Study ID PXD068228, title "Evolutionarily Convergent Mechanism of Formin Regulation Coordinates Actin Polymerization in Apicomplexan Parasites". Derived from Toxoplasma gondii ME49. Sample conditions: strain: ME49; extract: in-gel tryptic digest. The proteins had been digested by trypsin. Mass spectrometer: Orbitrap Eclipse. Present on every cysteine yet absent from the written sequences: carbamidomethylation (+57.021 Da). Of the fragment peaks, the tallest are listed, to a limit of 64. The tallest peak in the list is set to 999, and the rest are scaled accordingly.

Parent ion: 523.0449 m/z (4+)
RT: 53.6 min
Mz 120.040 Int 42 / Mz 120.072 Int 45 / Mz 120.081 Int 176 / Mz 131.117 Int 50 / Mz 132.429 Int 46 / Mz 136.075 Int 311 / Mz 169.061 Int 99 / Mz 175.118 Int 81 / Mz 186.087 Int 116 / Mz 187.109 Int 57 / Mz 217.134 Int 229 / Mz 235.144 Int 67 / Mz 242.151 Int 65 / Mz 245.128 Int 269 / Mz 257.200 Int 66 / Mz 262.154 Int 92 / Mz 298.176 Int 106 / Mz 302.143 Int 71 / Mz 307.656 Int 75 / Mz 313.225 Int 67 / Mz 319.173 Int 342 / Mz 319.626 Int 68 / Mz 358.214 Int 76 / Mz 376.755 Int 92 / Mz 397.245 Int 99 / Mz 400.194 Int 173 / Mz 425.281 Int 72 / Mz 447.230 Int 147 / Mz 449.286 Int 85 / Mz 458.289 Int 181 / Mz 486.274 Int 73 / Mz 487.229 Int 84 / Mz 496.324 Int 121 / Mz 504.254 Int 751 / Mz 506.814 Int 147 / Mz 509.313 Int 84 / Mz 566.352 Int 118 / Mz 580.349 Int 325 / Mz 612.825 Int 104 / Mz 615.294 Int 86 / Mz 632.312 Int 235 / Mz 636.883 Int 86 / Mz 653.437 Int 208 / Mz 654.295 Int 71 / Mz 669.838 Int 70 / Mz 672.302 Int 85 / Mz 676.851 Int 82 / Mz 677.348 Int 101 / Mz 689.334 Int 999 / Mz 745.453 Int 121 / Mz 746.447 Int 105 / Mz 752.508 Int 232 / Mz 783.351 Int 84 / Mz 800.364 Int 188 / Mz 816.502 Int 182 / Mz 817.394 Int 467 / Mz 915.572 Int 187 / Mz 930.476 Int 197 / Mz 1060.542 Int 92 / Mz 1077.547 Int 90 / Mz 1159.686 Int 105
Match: KKVPTVVYPFLQGQGQGSR (prob. 0.99)
Mods: none
Formula: C95H153N27O26
Error: +1.2 ppm
Share of listed intensity explained: 77%
Backbone bonds with an ion: 14 of 18
Protein: Rhoptry neck protein RON8 (RON8, S8F1T4)
Organism: Toxoplasma gondii
Stretches of unproven order: V3-V6
Assigned peaks:
Mz 120.040 Int 42 [unassigned] / Mz 120.072 Int 45 [unassigned] / Mz 120.081 Int 176 [immonium F] / Mz 131.117 Int 50 [unassigned] / Mz 132.429 Int 46 [unassigned] / Mz 136.075 Int 311 [immonium Y] / Mz 169.061 Int 99 [unassigned] / Mz 175.118 Int 81 [y1] / Mz 186.087 Int 116 [int QG] / Mz 187.109 Int 57 [unassigned] / Mz 217.134 Int 229 [unassigned] / Mz 235.144 Int 67 [unassigned] / Mz 242.151 Int 65 [int LQ] / Mz 245.128 Int 269 [y2-NH3] / Mz 257.200 Int 66 [b2] / Mz 262.154 Int 92 [y2] / Mz 298.176 Int 106 [int VPT] / Mz 302.143 Int 71 [y3-NH3] / Mz 307.656 Int 75 [y6-H2O 2+] / Mz 313.225 Int 67 [unassigned] / Mz 319.173 Int 342 [y3] / Mz 319.626 Int 68 [unassigned] / Mz 358.214 Int 76 [int PFL] / Mz 376.755 Int 92 [b7 2+] / Mz 397.245 Int 99 [int VPTV] / Mz 400.194 Int 173 [y8-H2O 2+] / Mz 425.281 Int 72 [unassigned] / Mz 447.230 Int 147 [y4] / Mz 449.286 Int 85 [b8-H2O 2+] / Mz 458.289 Int 181 [b8 2+] / Mz 486.274 Int 73 [int PFLQ] / Mz 487.229 Int 84 [y5-NH3] / Mz 496.324 Int 121 [unassigned] / Mz 504.254 Int 751 [y5] / Mz 506.814 Int 147 [b9 2+] / Mz 509.313 Int 84 [unassigned] / Mz 566.352 Int 118 [unassigned] / Mz 580.349 Int 325 [b10 2+] / Mz 612.825 Int 104 [unassigned] / Mz 615.294 Int 86 [y6-NH3] / Mz 632.312 Int 235 [y6] / Mz 636.883 Int 86 [b11 2+] / Mz 653.437 Int 208 [b6] / Mz 654.295 Int 71 [unassigned] / Mz 669.838 Int 70 [unassigned] / Mz 672.302 Int 85 [y7-NH3] / Mz 676.851 Int 82 [unassigned] / Mz 677.348 Int 101 [unassigned] / Mz 689.334 Int 999 [y7] / Mz 745.453 Int 121 [unassigned] / Mz 746.447 Int 105 [unassigned] / Mz 752.508 Int 232 [b7] / Mz 783.351 Int 84 [unassigned] / Mz 800.364 Int 188 [y8-NH3] / Mz 816.502 Int 182 [unassigned] / Mz 817.394 Int 467 [y8] / Mz 915.572 Int 187 [b8] / Mz 930.476 Int 197 [y9] / Mz 1060.542 Int 92 [unassigned] / Mz 1077.547 Int 90 [y10] / Mz 1159.686 Int 105 [b10]